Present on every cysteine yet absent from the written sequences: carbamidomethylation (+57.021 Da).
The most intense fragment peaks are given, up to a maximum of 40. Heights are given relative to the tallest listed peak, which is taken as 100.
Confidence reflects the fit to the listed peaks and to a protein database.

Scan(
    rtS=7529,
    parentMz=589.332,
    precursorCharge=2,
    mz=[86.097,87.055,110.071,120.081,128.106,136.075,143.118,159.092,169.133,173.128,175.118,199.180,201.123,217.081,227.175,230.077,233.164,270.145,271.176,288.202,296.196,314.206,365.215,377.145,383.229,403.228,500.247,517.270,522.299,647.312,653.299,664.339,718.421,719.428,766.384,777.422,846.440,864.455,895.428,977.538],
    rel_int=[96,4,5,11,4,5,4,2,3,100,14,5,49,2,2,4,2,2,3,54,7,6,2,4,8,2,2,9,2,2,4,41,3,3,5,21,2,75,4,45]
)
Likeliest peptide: SIISLFNDLR
Match probability: 0.99
Modifications: none
Molecular formula: C53H88N14O16
Calculated monoisotopic mass: 1176.6503 Da
Intensity explained: 92%
Bond coverage: 8 of 9
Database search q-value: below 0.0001
From protein: Uncharacterized protein (MEDL_47423, A0A8S3TU63)
Protein positions: 85-94
Order not shown by the fragments: S1-I2
Peak labels:
- y1, 175.118
- y2, 288.202
- y3, 403.228
- y4, 517.270
- y5, 664.339
- y6, 777.422
- y7, 864.455
- y8, 977.538
- b2, 201.123
- b3, 314.206
- y2-NH3, 271.176
- y4-NH3, 500.247
- y5-NH3, 647.312
- y7-H2O, 846.440
- b3-H2O, 296.196
- b4-H2O, 383.229
- a2, 173.128
- internal II-CO, 199.180
- internal II, 227.175
- internal ND, 230.077
- internal FND, 377.145
- L/I immonium, 86.097
- N immonium, 87.055
- F immonium, 120.081

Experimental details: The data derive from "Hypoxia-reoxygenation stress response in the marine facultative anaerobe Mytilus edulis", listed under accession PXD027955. The sample originates from Mytilus edulis. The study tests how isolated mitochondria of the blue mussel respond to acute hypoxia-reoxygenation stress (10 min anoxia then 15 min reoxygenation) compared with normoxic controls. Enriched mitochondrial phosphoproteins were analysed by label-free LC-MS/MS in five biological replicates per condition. The sample: material: digestive gland mitochondria; extract: phosphoprotein enrichment; treatment: hypoxia-reoxygenation (10 min anoxia, 15 min reoxygenation). Digestion was done with trypsin. Acquisition instrument: Q Exactive.